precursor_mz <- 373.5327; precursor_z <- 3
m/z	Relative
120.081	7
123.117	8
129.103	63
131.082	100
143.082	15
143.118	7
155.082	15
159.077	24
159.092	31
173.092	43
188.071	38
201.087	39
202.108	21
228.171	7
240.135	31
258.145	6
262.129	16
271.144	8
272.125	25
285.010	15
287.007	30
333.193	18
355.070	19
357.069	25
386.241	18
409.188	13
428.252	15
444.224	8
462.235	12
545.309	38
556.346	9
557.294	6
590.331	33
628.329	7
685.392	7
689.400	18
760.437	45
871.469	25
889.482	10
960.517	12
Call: SAAEAVKEKW
ID confidence: firm
Modified residues: none | Formula: C50H79N13O16 | Monoisotopic mass: 1117.5768 Da | Precursor error: -0.4 ppm | Share of listed intensity explained: 44% | Bonds covered: 7 of 9 | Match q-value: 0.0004 | Organism: Homo sapiens | Observed mass: 1117.576 Da | Stretches of unproven order: S1-A2, K9-W10
Ion assignments: [(333.193, "y2"), (462.235, "y3"), (590.331, "y4"), (689.400, "y5"), (760.437, "y6"), (889.482, "y7"), (960.517, "y8"), (159.077, "b2"), (444.224, "y3-H2O"), (871.469, "y7-H2O"), (131.082, "a2"), (272.125, "int. AAE"), (386.241, "int. KEK"), (428.252, "int. EAVK"), (159.092, "immonium W")]

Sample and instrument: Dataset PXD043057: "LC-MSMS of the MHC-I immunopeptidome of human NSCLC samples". The sample material stems from Homo sapiens. Conditions of this sample: material: lung tumor tissue; clinical group: non-small cell lung carcinoma; extract: MHC class I immunoprecipitation (W6/32), eluted peptides. The peptides were not produced by a protease digestion step. Instrument used: orbitrap.